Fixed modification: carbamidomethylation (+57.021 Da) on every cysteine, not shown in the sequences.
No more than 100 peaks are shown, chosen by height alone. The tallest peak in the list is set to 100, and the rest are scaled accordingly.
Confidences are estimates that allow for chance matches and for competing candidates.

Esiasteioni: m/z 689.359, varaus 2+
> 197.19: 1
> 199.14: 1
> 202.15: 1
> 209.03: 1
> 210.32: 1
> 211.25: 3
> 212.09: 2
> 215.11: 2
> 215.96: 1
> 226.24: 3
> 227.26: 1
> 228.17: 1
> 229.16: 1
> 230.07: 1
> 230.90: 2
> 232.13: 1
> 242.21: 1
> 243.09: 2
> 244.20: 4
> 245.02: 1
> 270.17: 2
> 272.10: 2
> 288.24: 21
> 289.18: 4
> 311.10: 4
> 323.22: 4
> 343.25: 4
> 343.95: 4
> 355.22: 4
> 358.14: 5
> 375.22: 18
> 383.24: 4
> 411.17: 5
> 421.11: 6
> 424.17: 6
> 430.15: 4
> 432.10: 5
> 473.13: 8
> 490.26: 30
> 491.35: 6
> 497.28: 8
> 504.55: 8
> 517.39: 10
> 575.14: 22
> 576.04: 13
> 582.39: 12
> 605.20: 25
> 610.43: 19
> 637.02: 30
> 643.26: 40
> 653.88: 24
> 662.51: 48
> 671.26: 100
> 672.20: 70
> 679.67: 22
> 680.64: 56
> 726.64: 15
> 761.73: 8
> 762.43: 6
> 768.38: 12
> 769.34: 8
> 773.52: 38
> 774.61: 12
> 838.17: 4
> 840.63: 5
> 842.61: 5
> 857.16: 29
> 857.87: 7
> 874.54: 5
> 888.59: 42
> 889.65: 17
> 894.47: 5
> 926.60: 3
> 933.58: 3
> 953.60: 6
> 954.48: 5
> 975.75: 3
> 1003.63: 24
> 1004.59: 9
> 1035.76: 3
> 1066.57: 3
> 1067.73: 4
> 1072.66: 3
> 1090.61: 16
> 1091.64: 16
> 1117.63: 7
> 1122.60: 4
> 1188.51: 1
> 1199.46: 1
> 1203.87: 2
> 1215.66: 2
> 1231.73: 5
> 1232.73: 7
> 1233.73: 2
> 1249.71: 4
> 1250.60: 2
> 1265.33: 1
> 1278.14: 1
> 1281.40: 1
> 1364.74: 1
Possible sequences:
1. RLLNLYN(+0.98)DNNK 99%
Mods: deamidation on N7; Formula: C59H96N18O20; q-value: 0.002; From protein: SWI/SNF chromatin-remodeling complex subunit SWI1 (SWI1, P09547); Residues: 1087-1097; Taxon: Saccharomyces cerevisiae
Annotated peaks: [(680.64, "precursor-H2O++"), (888.59, "b7"), (773.52, "b6"), (490.26, "y4"), (605.20, "y5"), (1003.63, "b8"), (610.43, "b5"), (375.22, "y3"), (889.65, "b7 isotope"), (1090.61, "y9-H2O"), (774.61, "b6 isotope"), (768.38, "y6"), (1004.59, "b8 isotope"), (497.28, "b4"), (769.34, "y6 isotope"), (1117.63, "b9"), (491.35, "y4 isotope"), (358.14, "y3-NH3"), (1231.73, "b10"), (383.24, "b3"), (244.20, "y2-NH3"), (355.22, "a3"), (270.17, "b2"), (243.09, "y2-H2O"), (242.21, "a2")]

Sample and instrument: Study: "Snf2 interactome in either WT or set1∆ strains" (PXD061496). The sample under study is from Saccharomyces cerevisiae. The sample: material: Snf2-GFP affinity purification; extract: GFP nanobody pull-down, in-gel trypsin digest. Proteins were cut into peptides with trypsin. Acquisition instrument: Orbitrap Fusion. Fragment masses are of low resolution, good to about 0.5 m/z.